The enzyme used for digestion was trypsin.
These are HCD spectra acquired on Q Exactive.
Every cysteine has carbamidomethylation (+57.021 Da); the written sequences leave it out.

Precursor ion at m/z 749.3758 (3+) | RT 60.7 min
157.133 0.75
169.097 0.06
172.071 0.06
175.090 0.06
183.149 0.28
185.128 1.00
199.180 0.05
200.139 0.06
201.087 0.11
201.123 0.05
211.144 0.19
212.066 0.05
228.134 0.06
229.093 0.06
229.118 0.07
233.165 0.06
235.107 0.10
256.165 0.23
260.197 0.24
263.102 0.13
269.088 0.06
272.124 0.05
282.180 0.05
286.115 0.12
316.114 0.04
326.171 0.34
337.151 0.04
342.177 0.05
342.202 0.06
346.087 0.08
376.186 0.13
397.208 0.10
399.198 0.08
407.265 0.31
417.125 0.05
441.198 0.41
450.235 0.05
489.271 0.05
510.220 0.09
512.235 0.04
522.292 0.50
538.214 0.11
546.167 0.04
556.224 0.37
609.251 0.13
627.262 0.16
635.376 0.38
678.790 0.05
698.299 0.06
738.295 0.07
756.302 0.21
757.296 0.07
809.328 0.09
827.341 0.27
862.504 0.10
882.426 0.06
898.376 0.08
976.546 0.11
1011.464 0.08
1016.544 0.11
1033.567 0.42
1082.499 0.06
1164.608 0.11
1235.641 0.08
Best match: not identified